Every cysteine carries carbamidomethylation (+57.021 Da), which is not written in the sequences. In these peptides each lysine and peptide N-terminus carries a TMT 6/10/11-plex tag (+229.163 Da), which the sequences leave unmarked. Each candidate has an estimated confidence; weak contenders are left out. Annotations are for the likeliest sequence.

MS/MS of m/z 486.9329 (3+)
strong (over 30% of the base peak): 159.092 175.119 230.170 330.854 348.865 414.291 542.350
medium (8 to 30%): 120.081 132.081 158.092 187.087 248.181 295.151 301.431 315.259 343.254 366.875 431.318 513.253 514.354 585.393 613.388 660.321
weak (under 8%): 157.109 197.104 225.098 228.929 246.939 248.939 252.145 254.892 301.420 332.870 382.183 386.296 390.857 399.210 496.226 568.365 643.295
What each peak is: 120.081: F immonium, 157.109: y1-H2O, 158.092: y1-NH3, 159.092: W immonium, 175.119: y1, 197.104: SH-CO internal, 225.098: SH internal, 230.170: whole tag, 295.151: y2-NH3, 315.259: a1, 343.254: b1, 382.183: y3-NH3, 386.296: a2, 399.210: y3, 414.291: b2, 496.226: y4-NH3, 513.253: y4, 514.354: a3, 542.350: b3, 585.393: a4, 613.388: b4, 643.295: y5-NH3, 660.321: y5
Best hit: LAQAWFNSHR
Est. probability: 99%
Alternative assignments: -
Chemical formula: C64[13C]4H100N19[15N]O16
Calculated monoisotopic mass: 1457.7731 Da
Mass error: +2.6 ppm
Bonds covered: 8 of 9
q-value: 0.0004
Neutral mass: 1457.777 Da

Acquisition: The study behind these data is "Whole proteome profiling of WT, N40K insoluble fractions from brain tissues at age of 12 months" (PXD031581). The biological material was derived from Mus musculus. Conditions of this sample: run type: fraction series; material: hippocampus; time: 12 months of age; extract: RIPA-insoluble fraction (8 M urea, 2% SDS); tmt mix: wild type and N40K transgenic; fraction: 34. The digest was prepared with trypsin. Instrument and fragmentation method: Q Exactive HF, HCD.